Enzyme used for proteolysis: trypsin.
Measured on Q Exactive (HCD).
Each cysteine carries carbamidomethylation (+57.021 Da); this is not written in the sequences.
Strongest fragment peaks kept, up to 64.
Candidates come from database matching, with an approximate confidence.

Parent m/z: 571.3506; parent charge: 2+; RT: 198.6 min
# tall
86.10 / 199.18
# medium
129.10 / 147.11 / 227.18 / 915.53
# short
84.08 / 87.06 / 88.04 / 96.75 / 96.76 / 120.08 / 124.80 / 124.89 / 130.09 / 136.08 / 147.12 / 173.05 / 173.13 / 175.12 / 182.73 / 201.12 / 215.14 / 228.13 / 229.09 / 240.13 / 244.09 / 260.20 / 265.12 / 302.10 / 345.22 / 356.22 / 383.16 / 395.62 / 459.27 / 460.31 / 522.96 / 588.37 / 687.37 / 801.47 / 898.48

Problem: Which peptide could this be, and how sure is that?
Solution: LINNVQSLLK
P(correct): 99%

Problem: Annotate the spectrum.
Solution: y1 at 147.11, y2 at 260.20, y4 at 460.31, y5 at 588.37, y8 at 915.53, b2 at 227.18, y1-H2O at 129.10, y1-NH3 at 130.09, a2 at 199.18, internal SL-CO at 173.13, internal SL at 201.12, internal IN at 228.13, internal NN at 229.09, immonium K-NH3 at 84.08, immonium L/I at 86.10, immonium N at 87.06